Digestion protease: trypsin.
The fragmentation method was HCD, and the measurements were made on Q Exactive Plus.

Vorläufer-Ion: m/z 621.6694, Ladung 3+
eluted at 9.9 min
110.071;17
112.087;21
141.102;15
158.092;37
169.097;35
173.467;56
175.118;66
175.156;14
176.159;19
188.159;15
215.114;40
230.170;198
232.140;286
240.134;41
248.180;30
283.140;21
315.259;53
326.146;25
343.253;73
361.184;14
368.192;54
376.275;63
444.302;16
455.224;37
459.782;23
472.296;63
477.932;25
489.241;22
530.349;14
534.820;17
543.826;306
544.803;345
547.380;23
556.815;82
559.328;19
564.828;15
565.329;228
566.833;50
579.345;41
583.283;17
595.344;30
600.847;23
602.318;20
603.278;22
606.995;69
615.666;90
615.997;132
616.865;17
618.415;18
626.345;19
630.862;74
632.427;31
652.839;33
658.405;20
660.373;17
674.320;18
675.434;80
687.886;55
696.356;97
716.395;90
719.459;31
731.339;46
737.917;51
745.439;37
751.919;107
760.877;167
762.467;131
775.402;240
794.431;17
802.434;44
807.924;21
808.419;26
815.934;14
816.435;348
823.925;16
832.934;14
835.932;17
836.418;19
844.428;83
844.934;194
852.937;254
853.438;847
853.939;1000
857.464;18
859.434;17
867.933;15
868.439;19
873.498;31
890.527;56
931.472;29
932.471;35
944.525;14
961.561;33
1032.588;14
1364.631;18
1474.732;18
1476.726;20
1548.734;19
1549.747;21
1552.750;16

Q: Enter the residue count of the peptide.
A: Length: 14 residues.

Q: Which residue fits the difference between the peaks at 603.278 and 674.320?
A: The match is alanine (A): gap 71.042, residue mass 71.037.

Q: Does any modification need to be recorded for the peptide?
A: Yes, as follows: a TMT 6/10/11-plex tag on the N-terminus and a TMT 6/10/11-plex tag on K6.

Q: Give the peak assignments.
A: 112.087: R-NH3 immonium; 158.092: y1-NH3; 175.118: y1; 215.114: y2-NH3; 230.170: whole tag; 232.140: y2; 315.259: a1; 343.253: b1; 361.184: y3; 444.302: a2; 472.296: b2; 489.241: y5; 544.803: y9^2; 559.328: b3; 566.833: b6^2; 595.344: b7^2; 602.318: y10^2; 603.278: y6; 615.666: prec-H2O^3; 615.997: prec-NH3^3; 630.862: b8^2; 652.839: y11^2; 660.373: b4; 674.320: y7; 687.886: b9^2; 696.356: y12^2; 716.395: b10^2; 731.339: y8; 751.919: b11^2; 760.877: y13^2; 775.402: b5; 807.924: b12-NH3^2; 808.419: b12-NH3^2 iso1; 816.435: b12^2; 835.932: b13-H2O^2

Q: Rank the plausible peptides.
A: [TMT6plex]-IESTDK[TMT6plex]GANGAEGR, 99%

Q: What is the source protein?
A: Putative heat shock protein (CTHT_0042100, G0SAF6, Chaetomium thermophilum), residues 120 to 133.